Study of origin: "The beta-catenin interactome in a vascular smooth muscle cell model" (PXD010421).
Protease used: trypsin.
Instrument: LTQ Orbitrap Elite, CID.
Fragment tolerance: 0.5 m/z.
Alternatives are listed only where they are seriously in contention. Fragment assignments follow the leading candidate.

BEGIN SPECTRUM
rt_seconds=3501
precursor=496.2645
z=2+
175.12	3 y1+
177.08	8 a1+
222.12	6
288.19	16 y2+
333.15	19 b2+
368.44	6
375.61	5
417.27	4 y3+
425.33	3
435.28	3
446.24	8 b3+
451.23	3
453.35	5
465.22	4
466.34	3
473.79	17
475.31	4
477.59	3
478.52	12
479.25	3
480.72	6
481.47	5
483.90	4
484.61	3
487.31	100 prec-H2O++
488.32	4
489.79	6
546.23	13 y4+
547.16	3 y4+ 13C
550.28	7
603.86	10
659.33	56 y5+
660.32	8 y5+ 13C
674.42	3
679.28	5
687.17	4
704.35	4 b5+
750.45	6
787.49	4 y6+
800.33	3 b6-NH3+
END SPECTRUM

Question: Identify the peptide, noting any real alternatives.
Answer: [Carbamidomethyl]-FQLEELR - good, 85%

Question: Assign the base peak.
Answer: Peak at m/z 487.31, assigned prec-H2O++: the whole peptide after loss of water.